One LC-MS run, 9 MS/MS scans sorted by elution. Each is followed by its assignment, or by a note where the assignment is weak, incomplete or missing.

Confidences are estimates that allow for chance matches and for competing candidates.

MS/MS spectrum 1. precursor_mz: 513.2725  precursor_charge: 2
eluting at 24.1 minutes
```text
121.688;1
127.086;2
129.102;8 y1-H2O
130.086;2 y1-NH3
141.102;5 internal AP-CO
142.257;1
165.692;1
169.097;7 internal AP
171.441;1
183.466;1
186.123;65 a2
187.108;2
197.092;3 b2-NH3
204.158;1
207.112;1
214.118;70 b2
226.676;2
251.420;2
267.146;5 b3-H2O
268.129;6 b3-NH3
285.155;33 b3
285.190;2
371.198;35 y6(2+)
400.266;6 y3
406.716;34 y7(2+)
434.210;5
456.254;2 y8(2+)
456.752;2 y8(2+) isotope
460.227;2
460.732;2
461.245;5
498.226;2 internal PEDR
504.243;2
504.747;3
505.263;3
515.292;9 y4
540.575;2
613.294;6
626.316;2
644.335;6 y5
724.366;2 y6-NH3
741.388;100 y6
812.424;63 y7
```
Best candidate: NVAPEDRPK
Assignment confidence: 99%
Runners-up: none found

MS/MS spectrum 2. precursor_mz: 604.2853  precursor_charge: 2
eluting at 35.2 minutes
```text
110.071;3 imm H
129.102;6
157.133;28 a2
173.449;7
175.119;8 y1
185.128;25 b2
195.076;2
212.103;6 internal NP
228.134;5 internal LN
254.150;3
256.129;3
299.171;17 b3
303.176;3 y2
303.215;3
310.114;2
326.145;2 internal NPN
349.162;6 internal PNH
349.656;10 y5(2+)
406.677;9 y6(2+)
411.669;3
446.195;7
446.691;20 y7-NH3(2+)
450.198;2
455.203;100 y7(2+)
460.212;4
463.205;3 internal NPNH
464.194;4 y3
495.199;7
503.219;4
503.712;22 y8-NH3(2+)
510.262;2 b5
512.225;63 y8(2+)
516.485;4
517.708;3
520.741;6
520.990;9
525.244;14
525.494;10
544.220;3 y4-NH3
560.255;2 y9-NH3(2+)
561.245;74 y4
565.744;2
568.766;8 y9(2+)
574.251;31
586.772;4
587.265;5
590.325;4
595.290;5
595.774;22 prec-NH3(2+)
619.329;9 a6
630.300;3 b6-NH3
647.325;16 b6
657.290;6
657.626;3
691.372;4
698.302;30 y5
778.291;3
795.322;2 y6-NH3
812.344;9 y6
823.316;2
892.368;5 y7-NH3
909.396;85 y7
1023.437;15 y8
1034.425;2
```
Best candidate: ALNPNHPC[+58.0055]QR
Assignment confidence: 90%
Runners-up: none found

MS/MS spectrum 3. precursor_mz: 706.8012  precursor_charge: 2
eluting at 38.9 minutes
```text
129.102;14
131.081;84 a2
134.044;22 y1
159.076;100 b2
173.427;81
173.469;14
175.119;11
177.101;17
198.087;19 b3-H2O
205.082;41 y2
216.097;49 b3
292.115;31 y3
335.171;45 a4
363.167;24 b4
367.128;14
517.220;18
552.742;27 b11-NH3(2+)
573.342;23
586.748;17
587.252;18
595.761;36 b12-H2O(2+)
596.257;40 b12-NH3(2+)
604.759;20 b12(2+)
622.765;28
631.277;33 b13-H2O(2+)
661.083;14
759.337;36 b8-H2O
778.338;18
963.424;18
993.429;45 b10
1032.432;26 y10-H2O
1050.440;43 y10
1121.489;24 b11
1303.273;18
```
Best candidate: SAGFGKDNTDQSAD
Assignment confidence: 99%
Runners-up: none found

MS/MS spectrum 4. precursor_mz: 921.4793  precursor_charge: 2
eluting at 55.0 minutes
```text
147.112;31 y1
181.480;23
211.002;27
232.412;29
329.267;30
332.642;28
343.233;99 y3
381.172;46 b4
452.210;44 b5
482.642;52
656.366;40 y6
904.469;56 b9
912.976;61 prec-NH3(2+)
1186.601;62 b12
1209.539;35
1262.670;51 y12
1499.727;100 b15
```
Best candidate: (pyro)-QTPAAQPARPGQPSEPVK
Assignment confidence: 90%
Runners-up: none found

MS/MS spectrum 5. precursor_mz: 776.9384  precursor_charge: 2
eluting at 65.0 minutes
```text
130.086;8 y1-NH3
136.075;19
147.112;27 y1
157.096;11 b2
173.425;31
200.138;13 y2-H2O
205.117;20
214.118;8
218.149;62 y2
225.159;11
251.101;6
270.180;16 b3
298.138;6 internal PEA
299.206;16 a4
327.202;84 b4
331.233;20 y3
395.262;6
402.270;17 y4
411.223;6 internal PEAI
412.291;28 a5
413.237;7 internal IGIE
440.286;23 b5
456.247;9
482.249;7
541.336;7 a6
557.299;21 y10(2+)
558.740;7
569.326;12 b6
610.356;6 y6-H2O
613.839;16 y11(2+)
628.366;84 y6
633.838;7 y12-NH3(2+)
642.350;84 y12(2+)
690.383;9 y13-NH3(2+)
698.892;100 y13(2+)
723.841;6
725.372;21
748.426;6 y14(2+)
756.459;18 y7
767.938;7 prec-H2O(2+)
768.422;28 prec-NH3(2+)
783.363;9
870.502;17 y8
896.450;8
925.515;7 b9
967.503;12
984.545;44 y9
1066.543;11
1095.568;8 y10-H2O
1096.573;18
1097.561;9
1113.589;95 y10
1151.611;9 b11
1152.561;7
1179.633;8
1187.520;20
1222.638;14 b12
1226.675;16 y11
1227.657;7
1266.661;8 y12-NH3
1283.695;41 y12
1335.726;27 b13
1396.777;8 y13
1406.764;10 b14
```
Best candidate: GVIGIENNKPEAIAK
Assignment confidence: 99%
Runners-up: none found

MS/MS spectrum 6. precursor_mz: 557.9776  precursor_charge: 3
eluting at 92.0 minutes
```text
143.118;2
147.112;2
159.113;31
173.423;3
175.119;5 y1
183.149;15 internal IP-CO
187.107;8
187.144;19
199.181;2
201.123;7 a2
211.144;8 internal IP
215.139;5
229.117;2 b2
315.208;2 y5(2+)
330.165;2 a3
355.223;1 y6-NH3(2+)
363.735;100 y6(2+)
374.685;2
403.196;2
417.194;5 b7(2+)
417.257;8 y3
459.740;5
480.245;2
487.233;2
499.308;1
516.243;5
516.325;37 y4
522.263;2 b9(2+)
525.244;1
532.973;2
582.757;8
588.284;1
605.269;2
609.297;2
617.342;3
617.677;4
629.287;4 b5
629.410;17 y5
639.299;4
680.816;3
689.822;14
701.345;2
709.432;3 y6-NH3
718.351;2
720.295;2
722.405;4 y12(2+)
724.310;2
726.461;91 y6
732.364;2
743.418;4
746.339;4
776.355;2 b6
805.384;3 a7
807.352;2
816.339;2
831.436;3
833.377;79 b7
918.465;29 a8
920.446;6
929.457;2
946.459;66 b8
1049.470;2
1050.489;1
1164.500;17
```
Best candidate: DIERDFGIPIVNKR
Assignment confidence: 99%
Runners-up: none found

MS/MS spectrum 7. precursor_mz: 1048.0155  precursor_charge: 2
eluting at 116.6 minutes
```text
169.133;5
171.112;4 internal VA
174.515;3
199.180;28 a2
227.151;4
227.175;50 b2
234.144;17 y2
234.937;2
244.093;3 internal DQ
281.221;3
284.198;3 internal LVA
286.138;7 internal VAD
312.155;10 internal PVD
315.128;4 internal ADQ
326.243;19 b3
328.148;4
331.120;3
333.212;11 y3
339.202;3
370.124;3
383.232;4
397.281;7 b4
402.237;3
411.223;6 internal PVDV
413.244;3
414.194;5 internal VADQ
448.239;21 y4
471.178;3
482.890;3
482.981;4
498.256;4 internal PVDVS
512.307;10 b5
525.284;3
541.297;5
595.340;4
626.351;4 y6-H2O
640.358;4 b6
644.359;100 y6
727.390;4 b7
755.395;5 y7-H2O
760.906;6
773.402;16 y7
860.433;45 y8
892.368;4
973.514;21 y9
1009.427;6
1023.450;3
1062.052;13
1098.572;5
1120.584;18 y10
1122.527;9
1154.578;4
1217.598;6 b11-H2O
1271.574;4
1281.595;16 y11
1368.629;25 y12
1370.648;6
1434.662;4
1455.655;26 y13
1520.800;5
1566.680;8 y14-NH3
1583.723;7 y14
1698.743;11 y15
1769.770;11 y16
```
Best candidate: LLVADQSSC[+58.0055]FLSEPVDVSK
Assignment confidence: 90%
Runners-up: none found

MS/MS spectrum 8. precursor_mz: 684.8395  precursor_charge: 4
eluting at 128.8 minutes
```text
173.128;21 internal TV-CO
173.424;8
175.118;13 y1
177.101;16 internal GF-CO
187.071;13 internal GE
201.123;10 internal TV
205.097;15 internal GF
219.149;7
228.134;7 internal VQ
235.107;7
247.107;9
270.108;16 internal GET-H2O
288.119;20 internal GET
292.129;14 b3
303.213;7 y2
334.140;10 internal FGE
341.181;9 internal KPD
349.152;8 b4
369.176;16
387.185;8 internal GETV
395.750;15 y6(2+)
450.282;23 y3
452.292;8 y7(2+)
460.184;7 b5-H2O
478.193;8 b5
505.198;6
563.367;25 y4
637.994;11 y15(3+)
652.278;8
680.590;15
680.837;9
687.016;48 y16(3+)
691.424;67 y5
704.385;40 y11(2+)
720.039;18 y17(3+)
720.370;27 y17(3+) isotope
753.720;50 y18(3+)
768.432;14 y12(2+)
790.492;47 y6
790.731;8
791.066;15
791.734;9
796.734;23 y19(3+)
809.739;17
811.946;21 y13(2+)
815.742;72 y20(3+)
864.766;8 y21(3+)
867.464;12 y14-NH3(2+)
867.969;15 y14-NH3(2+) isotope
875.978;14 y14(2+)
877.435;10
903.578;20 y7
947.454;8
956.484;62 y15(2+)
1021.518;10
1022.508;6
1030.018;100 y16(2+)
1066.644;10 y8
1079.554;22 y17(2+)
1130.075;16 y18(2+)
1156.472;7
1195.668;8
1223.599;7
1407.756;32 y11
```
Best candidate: SGFGETVFC[+58.0055]QSKPDEYLVQIFKR
Assignment confidence: 90%
Runners-up: none found

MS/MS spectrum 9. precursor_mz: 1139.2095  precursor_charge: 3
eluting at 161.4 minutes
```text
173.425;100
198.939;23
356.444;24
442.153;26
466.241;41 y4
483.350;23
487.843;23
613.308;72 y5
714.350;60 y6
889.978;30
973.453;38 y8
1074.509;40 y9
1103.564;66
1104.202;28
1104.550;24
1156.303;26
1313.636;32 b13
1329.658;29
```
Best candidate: AALTADKIAEEAEFFSFGTNDLTQMTFGFSR
Assignment confidence: 60%
Runners-up: something unlisted (40%)

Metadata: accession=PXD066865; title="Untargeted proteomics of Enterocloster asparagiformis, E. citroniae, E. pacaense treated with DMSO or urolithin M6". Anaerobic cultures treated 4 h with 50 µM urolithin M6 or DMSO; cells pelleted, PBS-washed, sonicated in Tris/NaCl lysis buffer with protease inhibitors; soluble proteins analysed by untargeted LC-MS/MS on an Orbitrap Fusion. Sample conditions: material: cell lysate; treatment: vehicle (DMSO); time: 4 h. The peptides result from digestion with trypsin. The instrument was Orbitrap Fusion.